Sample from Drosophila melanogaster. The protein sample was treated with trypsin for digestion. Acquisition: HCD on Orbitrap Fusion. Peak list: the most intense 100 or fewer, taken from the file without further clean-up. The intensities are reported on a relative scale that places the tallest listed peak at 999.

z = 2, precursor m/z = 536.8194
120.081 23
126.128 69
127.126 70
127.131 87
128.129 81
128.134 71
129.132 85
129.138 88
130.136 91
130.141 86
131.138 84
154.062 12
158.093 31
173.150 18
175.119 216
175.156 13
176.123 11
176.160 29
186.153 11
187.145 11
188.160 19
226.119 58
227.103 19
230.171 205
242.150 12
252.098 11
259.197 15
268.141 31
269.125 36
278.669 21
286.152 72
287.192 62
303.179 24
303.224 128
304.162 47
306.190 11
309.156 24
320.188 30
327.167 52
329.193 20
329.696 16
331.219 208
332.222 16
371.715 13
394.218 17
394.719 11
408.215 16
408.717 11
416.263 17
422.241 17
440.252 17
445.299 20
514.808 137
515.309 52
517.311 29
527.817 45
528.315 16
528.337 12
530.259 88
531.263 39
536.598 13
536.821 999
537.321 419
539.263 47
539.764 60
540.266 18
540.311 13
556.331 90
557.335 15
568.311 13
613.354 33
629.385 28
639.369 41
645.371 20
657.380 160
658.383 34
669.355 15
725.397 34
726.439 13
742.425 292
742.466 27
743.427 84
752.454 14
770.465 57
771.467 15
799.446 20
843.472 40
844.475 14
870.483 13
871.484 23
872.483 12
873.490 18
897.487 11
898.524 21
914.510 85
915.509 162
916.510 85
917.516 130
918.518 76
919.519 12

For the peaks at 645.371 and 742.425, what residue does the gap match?
The observed gap, 97.054, agrees with the residue mass of proline (P), 97.053.

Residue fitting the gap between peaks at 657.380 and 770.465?
Gap of 113.085 observed, consistent with residue mass 113.084 for leucine or isoleucine (L/I).

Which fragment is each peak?
126.128 (tag reporter); 127.126 (tag reporter); 127.131 (tag reporter); 128.129 (tag reporter); 128.134 (tag reporter); 129.132 (tag reporter); 129.138 (tag reporter); 130.136 (tag reporter); 130.141 (tag reporter); 131.138 (tag reporter); 158.093 (y1-17); 175.119 (y1); 176.123 (y1 iso1); 226.119 (PQ internal); 230.171 (cleaved tag); 242.150 (IQ internal); 286.152 (y2-17); 303.179 (y2); 303.224 (a1); 309.156 (PQT-18 internal); 327.167 (PQT internal); 331.219 (b1); 332.222 (b1 iso1); 371.715 (y6^2+); 416.263 (y3); 440.252 (PQTI internal); 517.311 (y4); 527.817 (parent-18^2+); 528.315 (parent-18^2+ iso1); 528.337 (a3); 536.821 (parent^2+); 537.321 (parent^2+ iso1); 556.331 (b3); 557.335 (b3 iso1); 568.311 (PQTIQ internal); 629.385 (a4); 639.369 (b4-18); 645.371 (y5); 657.380 (b4); 658.383 (b4 iso1); 725.397 (y6-17); 742.425 (y6); 742.466 (a5); 743.427 (y6 iso1); 752.454 (b5-18); 770.465 (b5); 771.467 (b5 iso1); 898.524 (b6)

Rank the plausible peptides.
* (tmt)-TPQTIQR 0.99

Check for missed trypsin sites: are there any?
No, none.

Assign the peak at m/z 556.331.
m/z 556.331: b3, the first 3 residues (TPQ), charge 1+.

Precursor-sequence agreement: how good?
The mass error is +0.3 ppm, as the calculated m/z is 536.8193.